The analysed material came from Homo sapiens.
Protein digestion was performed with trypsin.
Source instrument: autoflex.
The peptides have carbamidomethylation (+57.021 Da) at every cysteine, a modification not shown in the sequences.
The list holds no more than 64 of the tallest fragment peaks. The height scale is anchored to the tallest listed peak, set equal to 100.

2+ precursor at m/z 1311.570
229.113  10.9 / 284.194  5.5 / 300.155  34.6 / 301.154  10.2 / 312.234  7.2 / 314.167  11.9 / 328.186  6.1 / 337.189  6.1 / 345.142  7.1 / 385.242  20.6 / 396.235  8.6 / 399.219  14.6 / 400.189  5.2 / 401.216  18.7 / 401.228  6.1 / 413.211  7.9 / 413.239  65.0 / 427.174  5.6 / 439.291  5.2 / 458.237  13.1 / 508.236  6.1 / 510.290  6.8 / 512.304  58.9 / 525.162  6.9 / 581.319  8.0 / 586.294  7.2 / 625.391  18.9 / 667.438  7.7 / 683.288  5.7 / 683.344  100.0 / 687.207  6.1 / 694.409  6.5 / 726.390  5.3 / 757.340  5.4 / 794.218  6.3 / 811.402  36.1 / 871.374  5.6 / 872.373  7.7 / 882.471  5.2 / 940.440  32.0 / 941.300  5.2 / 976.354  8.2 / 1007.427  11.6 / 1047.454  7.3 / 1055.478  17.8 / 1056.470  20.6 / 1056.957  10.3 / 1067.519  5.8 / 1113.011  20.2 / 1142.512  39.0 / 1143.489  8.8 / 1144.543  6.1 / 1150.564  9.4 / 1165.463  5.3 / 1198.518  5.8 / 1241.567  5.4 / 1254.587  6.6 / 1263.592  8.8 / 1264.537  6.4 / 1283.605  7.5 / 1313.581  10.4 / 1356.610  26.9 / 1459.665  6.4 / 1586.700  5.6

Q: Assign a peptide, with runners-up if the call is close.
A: VEAIVIS[Phospho]DEETDVSDEQPQGPER, high, 95% / VEAIVISDEET[Phospho]DVSDEQPQGPER, very low, 5%

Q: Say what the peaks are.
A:
y3 +PER: 401.22
y4 +G: 458.24
y5 +Q: 586.29
y6 +P: 683.34
y7 +Q: 811.40
y8 +E: 940.44
y9 +D: 1055.48
y10 +S: 1142.51
y11 +V: 1241.57
y12 +D: 1356.61
y14 +ET: 1586.70
b3 +VEA: 300.16
b4 +I: 413.24
b5 +V: 512.30
b6 +I: 625.39
y19-H3PO4++: 1056.47
y20-H3PO4++: 1113.01
b7-H3PO4: 694.41
b10-H3PO4: 1067.52
b12-H3PO4: 1283.61
a4: 385.24
int. IS[Phospho]DE: 525.16

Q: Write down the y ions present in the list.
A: y3, y4, y5, y6, y7, y8, y9, y10, y11, y12 and y14.

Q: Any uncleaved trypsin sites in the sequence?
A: No missed cleavages.

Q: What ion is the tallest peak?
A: Identity of m/z 683.344: y6 - the last 6 residues (PQGPER), charge 1+.